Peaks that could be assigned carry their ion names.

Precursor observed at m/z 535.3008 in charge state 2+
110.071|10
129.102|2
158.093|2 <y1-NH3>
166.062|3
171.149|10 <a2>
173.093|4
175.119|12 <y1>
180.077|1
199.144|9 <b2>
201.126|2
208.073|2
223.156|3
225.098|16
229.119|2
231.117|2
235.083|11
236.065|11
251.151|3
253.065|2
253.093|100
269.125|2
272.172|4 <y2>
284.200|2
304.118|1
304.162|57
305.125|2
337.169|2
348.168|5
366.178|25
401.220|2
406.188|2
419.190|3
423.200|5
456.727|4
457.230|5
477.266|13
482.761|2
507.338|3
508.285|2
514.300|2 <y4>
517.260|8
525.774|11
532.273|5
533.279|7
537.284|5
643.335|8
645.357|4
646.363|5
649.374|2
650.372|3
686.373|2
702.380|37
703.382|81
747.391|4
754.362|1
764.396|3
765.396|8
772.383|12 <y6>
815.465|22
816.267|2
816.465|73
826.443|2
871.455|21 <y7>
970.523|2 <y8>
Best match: VVVEEIEPR (probable, 90%)
PTMs: none
Calculated mass: 1068.5815 Da
Error: +5.2 ppm
Explained intensity: 11%
Cleavages seen: 6 of 8
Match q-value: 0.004
From protein: GTPase Era (era, A0A1M6A856)
Residues: 215-223
Specificity: one end was not made by the enzyme
Order not fixed by the main ion series: I6-E7

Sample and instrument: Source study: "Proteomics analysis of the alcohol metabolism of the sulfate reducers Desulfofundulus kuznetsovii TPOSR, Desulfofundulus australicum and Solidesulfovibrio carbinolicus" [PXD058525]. Label-free proteomics of sulfate-reducing bacteria grown on different alcohols as electron donors, with lactate as a non-alcohol control, to identify the alcohol dehydrogenases and aldehyde oxidoreductases used. Desulfofundulus kuznetsovii TPOSR was grown on methanol, ethanol, propanediols, butanol, pentanol and heptanol, with and without cobalt and vitamin B12. Desulfofundulus australicum and Solidesulfovibrio carbinolicus were grown on methanol, ethanol and lactate, in biological triplicates. Sample details: organism: Desulfofundulus kuznetsovii; strain: TPOSR; material: cells; genotype: wild type; treatment: electron donor: lactate (control); dose: 20 mM; time: mid-exponential phase; setting: 55 °C. The proteins had been digested by trypsin. The instrument was Orbitrap Exploris 480, and the fragmentation method was HCD.